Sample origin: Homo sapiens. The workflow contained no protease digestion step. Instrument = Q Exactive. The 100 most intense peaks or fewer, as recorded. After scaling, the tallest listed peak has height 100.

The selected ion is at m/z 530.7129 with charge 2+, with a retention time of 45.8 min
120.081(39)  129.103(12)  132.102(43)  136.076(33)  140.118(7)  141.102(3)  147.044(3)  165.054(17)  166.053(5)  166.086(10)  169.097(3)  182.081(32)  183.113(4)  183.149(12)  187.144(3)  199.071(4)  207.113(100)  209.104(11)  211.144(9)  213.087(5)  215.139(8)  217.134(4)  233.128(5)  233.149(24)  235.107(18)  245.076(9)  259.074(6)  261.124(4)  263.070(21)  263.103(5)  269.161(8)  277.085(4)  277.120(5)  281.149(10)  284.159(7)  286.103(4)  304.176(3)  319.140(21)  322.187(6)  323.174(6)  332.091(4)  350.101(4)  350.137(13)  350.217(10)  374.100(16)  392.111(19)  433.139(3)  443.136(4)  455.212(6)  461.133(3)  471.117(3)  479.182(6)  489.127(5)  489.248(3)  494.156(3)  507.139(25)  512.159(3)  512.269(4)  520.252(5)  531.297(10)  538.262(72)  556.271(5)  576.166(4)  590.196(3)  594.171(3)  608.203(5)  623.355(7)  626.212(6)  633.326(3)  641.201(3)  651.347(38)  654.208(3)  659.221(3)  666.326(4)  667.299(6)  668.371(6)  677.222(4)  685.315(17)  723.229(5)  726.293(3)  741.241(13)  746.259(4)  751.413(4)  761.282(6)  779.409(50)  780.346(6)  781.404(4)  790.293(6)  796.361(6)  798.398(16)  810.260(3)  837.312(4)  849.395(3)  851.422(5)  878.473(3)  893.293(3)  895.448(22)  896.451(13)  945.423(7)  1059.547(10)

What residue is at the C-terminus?
L/I, that is, leucine or isoleucine.

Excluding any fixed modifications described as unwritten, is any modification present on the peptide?
Yes, the peptide carries oxidation on M5.

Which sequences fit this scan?
SFDEM[Oxidation]DSTL
Est. probability: 99%
Runners-up: none close

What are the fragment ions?
y(1) 132.10; y(2) 233.15; b(2) 235.11; b(3) 350.14; b(4) 479.18; b(5) 626.21; b(6) 741.24; y(2)-H2O 215.14; b(5)-H2O 608.20; b(6)-H2O 723.23; b(7)-H2O 810.26; a(2) 207.11; internal M[Oxidation]DS-H2O 332.09; internal M[Oxidation]DS 350.10; internal DEM[Oxidation]-H2O 374.10; internal DEM[Oxidation] 392.11; internal DEM[Oxidation]D 507.14; immonium F 120.08
Apparently also in the isolation window: HAITDIQVY (2+, m/z 530.28): y(1) 182.08; b(2) 209.10; y(2) 281.15; b(3) 322.19; b(5) 538.26; b(6) 651.35; b(7) 779.41; b(8) 878.47